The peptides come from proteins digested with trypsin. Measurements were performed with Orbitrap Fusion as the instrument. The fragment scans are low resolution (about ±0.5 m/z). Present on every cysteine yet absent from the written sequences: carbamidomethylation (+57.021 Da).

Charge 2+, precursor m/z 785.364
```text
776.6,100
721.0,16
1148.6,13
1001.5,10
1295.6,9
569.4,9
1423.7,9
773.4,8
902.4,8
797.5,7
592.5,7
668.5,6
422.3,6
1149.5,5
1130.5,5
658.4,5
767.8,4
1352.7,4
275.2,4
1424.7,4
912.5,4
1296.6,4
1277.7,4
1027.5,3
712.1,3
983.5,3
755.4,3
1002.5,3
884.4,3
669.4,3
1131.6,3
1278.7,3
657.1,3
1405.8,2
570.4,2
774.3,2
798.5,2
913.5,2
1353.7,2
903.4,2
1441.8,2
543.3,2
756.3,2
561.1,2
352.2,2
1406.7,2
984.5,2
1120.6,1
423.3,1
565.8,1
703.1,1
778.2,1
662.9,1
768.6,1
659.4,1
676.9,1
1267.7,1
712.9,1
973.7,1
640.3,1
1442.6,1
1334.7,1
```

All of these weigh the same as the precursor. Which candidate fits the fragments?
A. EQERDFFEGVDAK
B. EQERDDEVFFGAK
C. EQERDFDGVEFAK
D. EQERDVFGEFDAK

Answer: B

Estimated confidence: confident
Interpreted peaks:
275.2: y3
422.3: y4
569.4: y5
668.5: y6
797.5: y7
912.5: y8
1027.5: y9
592.5: y10 2+
657.1: y11 2+
721.0: y12 2+
658.4: b5
773.4: b6
902.4: b7
1001.5: b8
1148.6: b9
1295.6: b10
1352.7: b11
1423.7: b12
755.4: b6-H2O
884.4: b7-H2O
983.5: b8-H2O
1130.5: b9-H2O
1277.7: b10-H2O
1334.7: b11-H2O
1405.8: b12-H2O
776.6: parent-H2O 2+
423.3: y4 iso1
570.4: y5 iso1
659.4: b5 iso1
669.4: y6 iso1
774.3: b6 iso1
798.5: y7 iso1
903.4: b7 iso1
913.5: y8 iso1
1002.5: b8 iso1
1149.5: b9 iso1
1296.6: b10 iso1
1353.7: b11 iso1
1424.7: b12 iso1